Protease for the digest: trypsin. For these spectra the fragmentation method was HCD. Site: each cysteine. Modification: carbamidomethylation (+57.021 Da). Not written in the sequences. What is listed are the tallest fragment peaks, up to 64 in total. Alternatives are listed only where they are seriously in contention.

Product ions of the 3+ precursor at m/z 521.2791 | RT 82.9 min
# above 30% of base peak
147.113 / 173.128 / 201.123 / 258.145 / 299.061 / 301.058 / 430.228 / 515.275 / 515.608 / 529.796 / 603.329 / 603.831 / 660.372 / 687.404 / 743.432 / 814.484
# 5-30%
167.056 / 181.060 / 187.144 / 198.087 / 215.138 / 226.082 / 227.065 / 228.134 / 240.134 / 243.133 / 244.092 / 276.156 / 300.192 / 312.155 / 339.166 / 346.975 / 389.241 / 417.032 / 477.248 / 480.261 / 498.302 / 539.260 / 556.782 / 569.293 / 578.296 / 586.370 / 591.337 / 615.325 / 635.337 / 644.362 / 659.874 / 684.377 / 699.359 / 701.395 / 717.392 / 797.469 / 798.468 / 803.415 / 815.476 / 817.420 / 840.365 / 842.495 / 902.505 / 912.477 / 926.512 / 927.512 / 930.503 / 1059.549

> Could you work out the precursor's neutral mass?
Take the m/z, subtract 1.00728, multiply what remains by 3, and you get 1560.815 Da.

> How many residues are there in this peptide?
13 residues long.

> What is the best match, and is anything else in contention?
QDIFVRPDTTLEK (prob. 99%)

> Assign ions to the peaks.
147.113 y1; 226.082 b2-H2O; 227.065 b2-NH3; 244.092 b2; 258.145 y2-H2O; 276.156 y2; 339.166 b3-H2O; 389.241 y3; 477.248 b8-H2O^2; 480.261 y8^2; 515.275 precursor-H2O^3; 515.608 precursor-NH3^3; 529.796 y9^2; 578.296 b10-H2O^2; 591.337 y5; 603.329 y10^2; 603.831 y10^2+i; 635.337 b11-NH3^2; 659.874 y11^2; 660.372 y11^2+i; 699.359 b12-H2O^2; 717.392 y12^2; 803.415 y7